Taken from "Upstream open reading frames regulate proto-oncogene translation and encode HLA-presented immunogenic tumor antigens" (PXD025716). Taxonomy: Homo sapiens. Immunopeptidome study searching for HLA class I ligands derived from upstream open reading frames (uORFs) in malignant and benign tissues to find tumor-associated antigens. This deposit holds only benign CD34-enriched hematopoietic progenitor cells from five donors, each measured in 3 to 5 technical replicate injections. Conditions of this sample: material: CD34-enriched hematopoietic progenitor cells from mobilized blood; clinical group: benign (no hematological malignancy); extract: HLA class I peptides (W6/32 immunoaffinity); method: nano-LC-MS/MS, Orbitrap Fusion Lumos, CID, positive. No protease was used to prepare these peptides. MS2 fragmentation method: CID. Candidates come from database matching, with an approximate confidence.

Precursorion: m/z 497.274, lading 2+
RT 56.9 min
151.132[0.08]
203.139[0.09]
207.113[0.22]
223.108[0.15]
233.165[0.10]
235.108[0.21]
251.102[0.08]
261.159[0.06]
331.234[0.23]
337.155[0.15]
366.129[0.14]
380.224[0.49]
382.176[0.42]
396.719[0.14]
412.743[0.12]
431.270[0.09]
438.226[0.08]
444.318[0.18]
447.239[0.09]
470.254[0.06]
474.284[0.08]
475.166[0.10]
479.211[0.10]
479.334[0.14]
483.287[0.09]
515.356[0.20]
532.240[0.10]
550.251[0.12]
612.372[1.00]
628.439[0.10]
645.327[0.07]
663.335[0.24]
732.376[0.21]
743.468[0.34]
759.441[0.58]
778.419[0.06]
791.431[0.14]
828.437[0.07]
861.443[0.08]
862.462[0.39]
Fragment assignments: y2 at 203.139 | y6 at 612.372 | y7 at 759.441 | y7(2+) at 380.224 | b2 at 235.108 | b3 at 382.176 | a2 at 207.113
Match: SFFPKSPAL 0.95
Modifications: none | Elemental formula: C49H72N10O12 | Share of listed intensity explained: 41% | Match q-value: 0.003 | From protein: DNA mismatch repair protein Msh6 (MSH6, P52701) | Measured neutral mass: 992.533 Da | Order not shown by the fragments: S1-F2, P4-P7, A8-L9
Probable co-eluting peptide: SYDLAIKAI (2+, m/z 497.28): b2 at 251.102 | y3 at 331.234 | b3 at 366.129 | y4 at 444.318 | b4 at 479.211 | y5 at 515.356 | b5 at 550.251 | y6 at 628.439 | b6 at 663.335 | y7 at 743.468 | b7 at 791.431 | b8 at 862.462